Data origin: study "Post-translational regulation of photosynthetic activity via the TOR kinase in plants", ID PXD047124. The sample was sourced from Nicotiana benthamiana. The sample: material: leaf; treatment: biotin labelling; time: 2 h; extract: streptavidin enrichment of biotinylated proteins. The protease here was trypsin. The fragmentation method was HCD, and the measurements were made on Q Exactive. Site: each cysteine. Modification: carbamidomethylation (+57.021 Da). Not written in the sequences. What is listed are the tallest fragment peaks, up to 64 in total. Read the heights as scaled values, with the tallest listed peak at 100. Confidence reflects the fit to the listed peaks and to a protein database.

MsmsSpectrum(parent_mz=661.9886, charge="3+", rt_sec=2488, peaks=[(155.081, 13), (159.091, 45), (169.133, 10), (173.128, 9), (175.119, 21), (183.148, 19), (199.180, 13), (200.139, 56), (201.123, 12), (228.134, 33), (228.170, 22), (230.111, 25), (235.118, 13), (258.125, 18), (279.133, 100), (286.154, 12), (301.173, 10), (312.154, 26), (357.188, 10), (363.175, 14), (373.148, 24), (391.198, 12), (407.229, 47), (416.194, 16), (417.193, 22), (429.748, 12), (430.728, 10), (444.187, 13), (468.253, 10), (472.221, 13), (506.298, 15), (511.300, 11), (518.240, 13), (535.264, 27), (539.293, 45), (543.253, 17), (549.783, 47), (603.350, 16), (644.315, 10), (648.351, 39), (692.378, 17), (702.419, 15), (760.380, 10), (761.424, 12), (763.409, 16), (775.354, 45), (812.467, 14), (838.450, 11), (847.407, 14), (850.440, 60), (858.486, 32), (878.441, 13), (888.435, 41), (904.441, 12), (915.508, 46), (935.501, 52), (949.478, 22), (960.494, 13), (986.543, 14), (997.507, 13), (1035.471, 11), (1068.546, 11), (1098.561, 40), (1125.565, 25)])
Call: GAPHPPSMLM[Oxidation]ADAWVKPY (0.99)
Molecular formula: C91H134N22O24S2 | Matched intensity: 32% | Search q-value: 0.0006 | Measured neutral mass: 1982.944 Da | Termini: one end was not made by the enzyme | Order not fixed by the main ion series: G1-H4, P5-S7, P17-Y18
Assignments:
* 159.091 = imm. W
* 279.133 = y(2)
* 363.175 = b(4)
* 373.148 = int DAW
* 407.229 = y(3)
* 444.187 = int ADAW
* 472.221 = int DAWV
* 506.298 = y(4)
* 511.300 = int WVKP
* 518.240 = b(10) 2+
* 644.315 = b(7)
* 692.378 = y(5)
* 763.409 = y(6)
* 775.354 = b(8)
* 878.441 = y(7)
* 888.435 = b(9)
* 949.478 = y(8)
* 1035.471 = b(10)